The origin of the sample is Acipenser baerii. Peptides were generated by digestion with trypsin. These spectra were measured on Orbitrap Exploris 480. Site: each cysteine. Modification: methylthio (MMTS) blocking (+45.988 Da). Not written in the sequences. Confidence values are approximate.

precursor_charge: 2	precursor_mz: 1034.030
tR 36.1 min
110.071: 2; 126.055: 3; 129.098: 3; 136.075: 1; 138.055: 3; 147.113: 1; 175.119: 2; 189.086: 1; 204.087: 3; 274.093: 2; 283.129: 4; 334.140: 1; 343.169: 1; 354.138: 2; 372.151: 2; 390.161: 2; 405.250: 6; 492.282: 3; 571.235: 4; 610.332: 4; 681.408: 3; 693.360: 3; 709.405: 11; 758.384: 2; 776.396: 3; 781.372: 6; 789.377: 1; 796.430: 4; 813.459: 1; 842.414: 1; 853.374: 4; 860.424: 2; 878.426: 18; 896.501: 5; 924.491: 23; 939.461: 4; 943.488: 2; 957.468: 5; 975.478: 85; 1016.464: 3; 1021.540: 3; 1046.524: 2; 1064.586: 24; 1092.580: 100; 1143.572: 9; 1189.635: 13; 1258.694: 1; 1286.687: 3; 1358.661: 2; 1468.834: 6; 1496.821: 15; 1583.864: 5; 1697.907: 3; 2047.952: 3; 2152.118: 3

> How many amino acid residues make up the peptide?
It contains 21 residues.

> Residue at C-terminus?
Tyrosine, symbol Y.

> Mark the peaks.
283.129 (y2), 571.235 (y6), 781.372 (y8), 878.426 (y9), 975.478 (y10), 1046.524 (y11), 1143.572 (y12), 1358.661 (y14), 343.169 (b3), 610.332 (b6), 709.405 (b7), 796.430 (b8), 924.491 (b9), 1021.540 (b10), 1092.580 (b11), 1189.635 (b12), 1286.687 (b13), 1496.821 (b15), 1583.864 (b16), 1697.907 (b18), 943.488 (b20^2+), 860.424 (y9-H2O), 957.468 (y10-H2O), 681.408 (a7), 896.501 (a9), 1064.586 (a11), 1258.694 (a13), 1468.834 (a15), 189.086 (internal-ST), 405.250 (internal-PPPI), 492.282 (internal-PPPIS), 136.075 (Imm-Y)

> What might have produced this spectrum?
GREGPIVSQPAPPPISGGSTY
Posterior probability: 0.99
Close rivals: none close